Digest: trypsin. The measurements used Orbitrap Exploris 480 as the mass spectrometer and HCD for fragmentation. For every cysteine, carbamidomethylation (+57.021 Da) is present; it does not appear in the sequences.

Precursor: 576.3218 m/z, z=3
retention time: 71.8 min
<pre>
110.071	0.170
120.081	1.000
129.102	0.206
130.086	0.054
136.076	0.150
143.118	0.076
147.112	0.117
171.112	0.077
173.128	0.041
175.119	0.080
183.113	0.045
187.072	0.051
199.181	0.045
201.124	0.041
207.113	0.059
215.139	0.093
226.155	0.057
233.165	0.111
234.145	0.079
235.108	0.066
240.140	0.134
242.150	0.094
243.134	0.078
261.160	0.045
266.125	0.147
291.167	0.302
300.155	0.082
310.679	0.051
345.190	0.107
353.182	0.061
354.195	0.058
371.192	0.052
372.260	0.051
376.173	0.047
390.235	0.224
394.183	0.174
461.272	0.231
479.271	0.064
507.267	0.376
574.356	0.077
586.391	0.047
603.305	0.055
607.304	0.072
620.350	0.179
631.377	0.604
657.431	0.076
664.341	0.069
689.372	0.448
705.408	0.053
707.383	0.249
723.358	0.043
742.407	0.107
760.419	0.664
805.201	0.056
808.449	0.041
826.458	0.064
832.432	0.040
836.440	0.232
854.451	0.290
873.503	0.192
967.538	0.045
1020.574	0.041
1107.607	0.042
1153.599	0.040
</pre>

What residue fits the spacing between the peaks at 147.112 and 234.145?
Gap of 87.033 observed, consistent with residue mass 87.032 for serine (S).

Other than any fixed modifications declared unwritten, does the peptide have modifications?
The answer is no.

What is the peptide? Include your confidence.
HQQILSFIEGLAVGSK
Estimated confidence: 99%
Could also be: nothing close

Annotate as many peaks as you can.
- 147.112: y1 +K
- 234.145: y2 +S
- 291.167: y3 +G
- 390.235: y4 +V
- 461.272: y5 +A
- 574.356: y6 +L
- 631.377: y7 +G
- 760.419: y8 +E
- 873.503: y9 +I
- 1020.574: y10 +F
- 1107.607: y11 +S
- 266.125: b2 +HQ
- 394.183: b3 +Q
- 507.267: b4 +I
- 620.350: b5 +L
- 310.679: b5++
- 707.383: b6 +S
- 354.195: b6++
- 854.451: b7 +F
- 967.538: b8 +I
- 1153.599: b10 +EG
- 129.102: y1-H2O
- 130.086: y1-NH3
- 742.407: y8-H2O
- 376.173: b3-H2O
- 689.372: b6-H2O
- 345.190: b6-H2O++
- 836.440: b7-H2O
- 479.271: a4
- 826.458: a7
- 143.118: int(GL-CO)
- 171.112: int(GL)
- 173.128: int(LS-CO)
- 183.113: int(LS-H2O)
- 187.072: int(EG)
- 201.124: int(LS)
- 207.113: int(SF-CO)
- 215.139: int(IE-CO)
- 233.165: int(FI-CO)
- 235.108: int(SF)
- 242.150: int(QI)
- 243.134: int(IE)
- 261.160: int(FI)
- 300.155: int(IEG)
- 371.192: int(EGLA)
- 110.071: imm H
- 120.081: imm F

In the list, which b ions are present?
b2, b3, b4, b5, b6, b7, b8 and b10.

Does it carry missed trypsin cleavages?
Zero missed sites.

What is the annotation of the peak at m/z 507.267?
It is b4 at m/z 507.267: the first 4 residues (HQQI), charge 1+.

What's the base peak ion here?
m/z 120.081 corresponds to imm F, i.e. the immonium ion of phenylalanine.